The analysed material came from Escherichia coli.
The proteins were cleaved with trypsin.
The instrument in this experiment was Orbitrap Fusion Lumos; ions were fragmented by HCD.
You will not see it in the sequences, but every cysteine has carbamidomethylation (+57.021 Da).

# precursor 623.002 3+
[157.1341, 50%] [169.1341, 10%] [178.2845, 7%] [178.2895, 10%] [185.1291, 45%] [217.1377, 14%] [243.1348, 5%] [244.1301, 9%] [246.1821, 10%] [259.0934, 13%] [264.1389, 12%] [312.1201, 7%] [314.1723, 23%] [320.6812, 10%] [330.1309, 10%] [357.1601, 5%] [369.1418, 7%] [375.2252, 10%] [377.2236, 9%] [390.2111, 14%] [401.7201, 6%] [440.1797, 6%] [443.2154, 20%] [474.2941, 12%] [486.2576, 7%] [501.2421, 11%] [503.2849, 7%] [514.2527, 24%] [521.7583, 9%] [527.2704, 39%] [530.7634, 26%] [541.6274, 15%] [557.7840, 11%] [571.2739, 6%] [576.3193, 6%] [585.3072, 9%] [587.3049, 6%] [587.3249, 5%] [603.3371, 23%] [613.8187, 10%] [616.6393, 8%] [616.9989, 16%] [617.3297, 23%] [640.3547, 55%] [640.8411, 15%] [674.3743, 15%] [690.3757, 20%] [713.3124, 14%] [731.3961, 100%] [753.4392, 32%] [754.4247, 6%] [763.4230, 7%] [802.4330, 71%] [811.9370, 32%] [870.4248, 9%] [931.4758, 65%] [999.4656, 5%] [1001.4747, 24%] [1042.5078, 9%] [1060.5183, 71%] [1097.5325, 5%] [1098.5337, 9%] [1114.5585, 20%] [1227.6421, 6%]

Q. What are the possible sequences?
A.
#1 LMDKVENGNIILHTNR [high]

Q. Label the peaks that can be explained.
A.
| m/z | ion |
|---|---|
| 217.1377 | a2 |
| 264.1389 | y4++ |
| 320.6812 | y5++ |
| 377.2236 | y6++ |
| 390.2111 | y3 |
| 501.2421 | b9++ |
| 503.2849 | y13+++ |
| 527.2704 | y4 |
| 541.6274 | y14+++ |
| 557.7840 | b10++ |
| 576.3193 | y10++ |
| 585.3072 | y15+++ |
| 587.3249 | b5 |
| 616.9989 | p-H2O+++ |
| 617.3297 | p-NH3+++ |
| 640.3547 | y5 |
| 640.8411 | y11++ |
| 690.3757 | y12++ |
| 753.4392 | y6 |
| 754.4247 | y13++ |
| 811.9370 | y14++ |
| 1001.4747 | b9 |
| 1097.5325 | b10-NH3 |
| 1114.5585 | b10 |
| 1227.6421 | b11 |